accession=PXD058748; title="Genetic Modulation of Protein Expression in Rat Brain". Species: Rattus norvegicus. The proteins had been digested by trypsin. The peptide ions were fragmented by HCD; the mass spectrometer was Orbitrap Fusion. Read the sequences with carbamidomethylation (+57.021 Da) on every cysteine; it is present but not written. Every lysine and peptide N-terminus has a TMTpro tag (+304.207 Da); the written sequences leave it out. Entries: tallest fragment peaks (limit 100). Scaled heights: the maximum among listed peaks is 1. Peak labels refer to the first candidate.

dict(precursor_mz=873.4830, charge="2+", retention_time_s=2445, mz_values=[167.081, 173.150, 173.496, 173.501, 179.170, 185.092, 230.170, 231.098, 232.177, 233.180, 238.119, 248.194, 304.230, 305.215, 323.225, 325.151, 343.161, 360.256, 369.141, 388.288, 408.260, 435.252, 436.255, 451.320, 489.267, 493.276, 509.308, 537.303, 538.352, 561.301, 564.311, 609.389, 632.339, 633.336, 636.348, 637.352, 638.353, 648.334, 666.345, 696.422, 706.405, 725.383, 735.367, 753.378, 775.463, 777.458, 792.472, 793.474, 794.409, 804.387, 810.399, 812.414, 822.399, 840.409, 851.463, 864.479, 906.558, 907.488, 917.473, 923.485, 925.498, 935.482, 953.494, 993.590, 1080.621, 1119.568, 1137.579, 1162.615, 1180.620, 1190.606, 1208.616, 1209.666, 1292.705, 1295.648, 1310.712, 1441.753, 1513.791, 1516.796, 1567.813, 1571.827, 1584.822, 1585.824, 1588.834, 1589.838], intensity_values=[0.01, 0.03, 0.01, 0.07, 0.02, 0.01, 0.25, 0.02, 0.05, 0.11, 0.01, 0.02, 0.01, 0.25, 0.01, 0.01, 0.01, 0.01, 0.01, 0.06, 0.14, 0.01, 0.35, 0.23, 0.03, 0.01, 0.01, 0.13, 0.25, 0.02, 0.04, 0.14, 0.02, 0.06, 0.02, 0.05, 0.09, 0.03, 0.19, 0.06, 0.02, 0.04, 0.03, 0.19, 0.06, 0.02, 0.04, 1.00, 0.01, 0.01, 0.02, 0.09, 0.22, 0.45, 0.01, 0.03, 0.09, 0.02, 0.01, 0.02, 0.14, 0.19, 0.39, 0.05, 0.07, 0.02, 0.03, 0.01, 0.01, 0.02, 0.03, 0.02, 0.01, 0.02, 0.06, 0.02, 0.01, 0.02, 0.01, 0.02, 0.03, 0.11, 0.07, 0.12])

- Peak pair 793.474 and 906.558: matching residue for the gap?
  Measured gap 113.084 versus residue mass 113.084: a match to leucine or isoleucine (L/I).

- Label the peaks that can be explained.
  y1 +K 451.320, y2 +S 538.352, y3 +A 609.389, y4 +S 696.422, y5 +P 793.474, y6 +L 906.558, y7 +S 993.590, y8 +S 1080.621, y9 +E 1209.666, y10 +T 1310.712, b1 +M 436.255, b2 +T 537.303, b3 +E 666.345, b4 +S 753.378, b5 +S 840.409, b6 +L 953.494, b8 +PS 1137.579, b9 +A 1208.616, b10 +S 1295.648, y5-H2O 775.463, y10-H2O 1292.705, b3-H2O 648.334, b4-H2O 735.367, b5-H2O 822.399, b6-H2O 935.482, b8-H2O 1119.568, b9-H2O 1190.606, a1 408.260, a2 509.308, a3 638.353, a4 725.383, a5 812.414, a6 925.498, a9 1180.620, p-H2O²⁺ 864.479, int PS-H2O 167.081, int PS 185.092, int TE 231.098, int PSAS 343.161, whole tag 305.215

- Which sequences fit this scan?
    MTESSLPSASK	99%

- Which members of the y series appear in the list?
  y1, y2, y3, y4, y5, y6, y7, y8, y9 and y10.

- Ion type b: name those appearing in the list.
  b1, b2, b3, b4, b5, b6, b8, b9 and b10.